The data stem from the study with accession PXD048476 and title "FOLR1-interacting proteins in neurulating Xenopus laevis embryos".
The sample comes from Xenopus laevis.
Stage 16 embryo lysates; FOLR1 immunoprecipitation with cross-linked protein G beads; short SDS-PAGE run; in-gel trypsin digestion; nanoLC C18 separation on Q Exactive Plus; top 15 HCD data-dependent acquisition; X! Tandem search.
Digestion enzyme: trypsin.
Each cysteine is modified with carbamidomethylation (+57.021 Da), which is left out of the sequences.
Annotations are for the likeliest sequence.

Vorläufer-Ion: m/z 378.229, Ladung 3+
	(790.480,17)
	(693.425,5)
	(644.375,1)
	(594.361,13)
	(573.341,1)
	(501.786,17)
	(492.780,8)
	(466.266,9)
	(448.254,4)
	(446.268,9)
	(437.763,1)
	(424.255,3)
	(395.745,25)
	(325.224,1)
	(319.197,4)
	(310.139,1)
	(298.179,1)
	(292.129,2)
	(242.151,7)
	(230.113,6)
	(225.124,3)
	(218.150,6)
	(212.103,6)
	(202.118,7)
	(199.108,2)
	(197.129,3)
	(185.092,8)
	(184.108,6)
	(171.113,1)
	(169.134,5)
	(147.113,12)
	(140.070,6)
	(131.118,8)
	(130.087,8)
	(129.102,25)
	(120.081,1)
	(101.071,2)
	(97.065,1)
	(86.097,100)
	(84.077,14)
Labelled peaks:
147.113 → y_1 +K
218.150 → y_2 +A
319.197 → y_3 +T
466.266 → y_4 +F
594.361 → y_5 +K
693.425 → y_6 +V
790.480 → y_7 +P
395.745 → y_7^2
446.268 → y_8^2 +T
242.151 → b_2 +IQ
129.102 → y_1-18
130.087 → y_1-17
448.254 → y_4-18
501.786 → y_9-17^2
225.124 → b_2-17
169.134 → int. PV-28
171.113 → int. TP-28
197.129 → int. PV
199.108 → int. TP
202.118 → int. QT-28
212.103 → int. QT-18
230.113 → int. QT
325.224 → int. PVK
573.341 → int. PVKFT
644.375 → int. PVKFTA
86.097 → immonium L/I
101.071 → immonium Q
120.081 → immonium F
Candidate: IQTPVKFTAK
Reliability: near certain, 99%
Elemental formula: C53H89N13O14 | Share of listed intensity explained: 83% | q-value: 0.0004 | Observed mass: 1131.665 Da | Residues whose order the peaks leave open: I1-Q2